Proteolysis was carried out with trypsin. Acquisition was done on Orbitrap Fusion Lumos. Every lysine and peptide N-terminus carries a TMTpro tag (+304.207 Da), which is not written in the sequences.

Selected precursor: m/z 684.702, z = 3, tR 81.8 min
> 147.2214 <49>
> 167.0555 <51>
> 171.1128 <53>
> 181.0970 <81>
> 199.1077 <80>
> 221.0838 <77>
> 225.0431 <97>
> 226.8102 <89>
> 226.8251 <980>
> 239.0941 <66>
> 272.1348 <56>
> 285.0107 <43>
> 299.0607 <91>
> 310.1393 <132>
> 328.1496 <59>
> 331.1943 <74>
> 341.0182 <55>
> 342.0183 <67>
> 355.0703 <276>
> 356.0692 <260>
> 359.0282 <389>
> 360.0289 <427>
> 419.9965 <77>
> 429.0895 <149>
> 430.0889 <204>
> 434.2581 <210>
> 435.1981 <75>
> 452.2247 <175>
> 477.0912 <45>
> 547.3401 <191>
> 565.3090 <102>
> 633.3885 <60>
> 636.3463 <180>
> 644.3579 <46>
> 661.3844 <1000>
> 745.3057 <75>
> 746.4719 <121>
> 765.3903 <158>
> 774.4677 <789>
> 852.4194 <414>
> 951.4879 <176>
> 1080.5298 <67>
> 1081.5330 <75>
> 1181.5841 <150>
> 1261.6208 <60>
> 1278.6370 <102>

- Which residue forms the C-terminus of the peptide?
  Residue: arginine (R).

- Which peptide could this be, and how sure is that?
  Q(deam)INLPTEVSEAIYNR [firm, 99%]

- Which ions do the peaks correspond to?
  internal-PT-CO 171.1128, internal-PT-H2O 181.0970, internal-PT 199.1077, y2-NH3 272.1348, internal-PTE-H2O 310.1393, internal-PTE 328.1496, b1 434.2581, y3-NH3 435.1981, y3 452.2247, b2 547.3401, y4 565.3090, a3 633.3885, y5 636.3463, b3-NH3 644.3579, b3 661.3844, a4 746.4719, y6 765.3903, b4 774.4677, y7 852.4194, y8 951.4879, y9 1080.5298, y9 isotope 1081.5330, y10 1181.5841, y11 1278.6370